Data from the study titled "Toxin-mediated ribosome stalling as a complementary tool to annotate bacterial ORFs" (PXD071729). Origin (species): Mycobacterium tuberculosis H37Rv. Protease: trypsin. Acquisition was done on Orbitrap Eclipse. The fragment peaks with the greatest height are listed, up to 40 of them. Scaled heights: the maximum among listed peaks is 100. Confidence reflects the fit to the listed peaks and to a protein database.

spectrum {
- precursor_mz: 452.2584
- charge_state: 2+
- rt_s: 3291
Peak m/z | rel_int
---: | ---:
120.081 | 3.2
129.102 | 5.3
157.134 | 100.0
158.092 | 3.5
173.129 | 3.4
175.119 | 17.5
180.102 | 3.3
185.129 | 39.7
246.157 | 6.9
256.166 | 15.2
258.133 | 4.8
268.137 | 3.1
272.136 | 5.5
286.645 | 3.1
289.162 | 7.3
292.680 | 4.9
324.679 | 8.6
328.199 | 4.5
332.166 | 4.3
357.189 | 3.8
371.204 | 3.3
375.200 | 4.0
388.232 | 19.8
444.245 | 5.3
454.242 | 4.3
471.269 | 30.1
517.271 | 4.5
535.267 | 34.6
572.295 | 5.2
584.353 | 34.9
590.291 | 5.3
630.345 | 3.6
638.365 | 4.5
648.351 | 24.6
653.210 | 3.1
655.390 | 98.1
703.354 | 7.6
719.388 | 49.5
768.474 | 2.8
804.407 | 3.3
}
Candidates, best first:
  ALALM[Oxidation]VNR [0.99]
Chemical formula: C38H70N12O11S
Theoretical neutral mass: 902.5008 Da
Bond coverage: 6 of 7
Organism: Mycobacterium tuberculosis
Stretches of unproven order: A1-L2
Peaks accounted for: 175.119 is y1; 289.162 is y2; 388.232 is y3; 535.267 is y4; 268.137 is y4^2+; 648.351 is y5; 324.679 is y5^2+; 719.388 is y6; 185.129 is b2; 256.166 is b3; 158.092 is y1-NH3; 272.136 is y2-NH3; 371.204 is y3-NH3; 471.269 is y4-CH4SO; 584.353 is y5-CH4SO; 292.680 is y5-CH4SO^2+; 655.390 is y6-CH4SO; 768.474 is y7-CH4SO; 157.134 is a2; 332.166 is int(ALM[Oxidation])